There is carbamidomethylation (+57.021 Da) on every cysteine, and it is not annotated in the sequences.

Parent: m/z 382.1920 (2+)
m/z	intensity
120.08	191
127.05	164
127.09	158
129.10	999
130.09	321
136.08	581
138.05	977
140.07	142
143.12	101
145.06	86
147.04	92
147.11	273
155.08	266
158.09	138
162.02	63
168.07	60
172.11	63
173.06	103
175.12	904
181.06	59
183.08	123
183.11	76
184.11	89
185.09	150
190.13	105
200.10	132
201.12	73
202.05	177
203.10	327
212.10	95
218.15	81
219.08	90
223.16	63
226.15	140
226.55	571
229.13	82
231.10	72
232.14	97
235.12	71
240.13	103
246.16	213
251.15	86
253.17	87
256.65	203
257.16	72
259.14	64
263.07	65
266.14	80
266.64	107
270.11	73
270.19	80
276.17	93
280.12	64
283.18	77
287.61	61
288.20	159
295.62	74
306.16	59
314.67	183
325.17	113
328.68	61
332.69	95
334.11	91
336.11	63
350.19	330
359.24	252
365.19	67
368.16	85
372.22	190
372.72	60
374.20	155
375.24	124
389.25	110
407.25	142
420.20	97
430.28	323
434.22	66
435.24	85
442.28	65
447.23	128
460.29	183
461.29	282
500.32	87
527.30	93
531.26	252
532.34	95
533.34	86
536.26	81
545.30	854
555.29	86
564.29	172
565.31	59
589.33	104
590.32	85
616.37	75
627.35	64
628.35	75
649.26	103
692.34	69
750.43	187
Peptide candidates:
1. AM(ox)DAIAR 99%
Formula: C30H54N10O11S
Precursor error: +0.0 ppm
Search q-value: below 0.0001
Species: Fervidobacterium pennivorans
Observed mass: 762.369 Da
Peptide ends: one end was not made by the enzyme
Annotated peaks: 155.08 -> b2-CH4SO | 158.09 -> y1-NH3 | 175.12 -> y1 | 219.08 -> b2 | 229.13 -> y2-NH3 | 246.16 -> y2 | 270.11 -> b3-CH4SO | 334.11 -> b3 | 350.19 -> precursor-CH4SO++ | 359.24 -> y3 | 430.28 -> y4 | 527.30 -> y5-H2O | 545.30 -> y5 | 692.34 -> y6

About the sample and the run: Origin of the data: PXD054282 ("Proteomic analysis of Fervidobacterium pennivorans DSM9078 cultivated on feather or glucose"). The sample comes from Fervidobacterium pennivorans DSM 9078. Experimental condition: strain: DSM 9078; genome: CP003260. Enzymatic digestion was performed using trypsin. MS used: Orbitrap Exploris 480.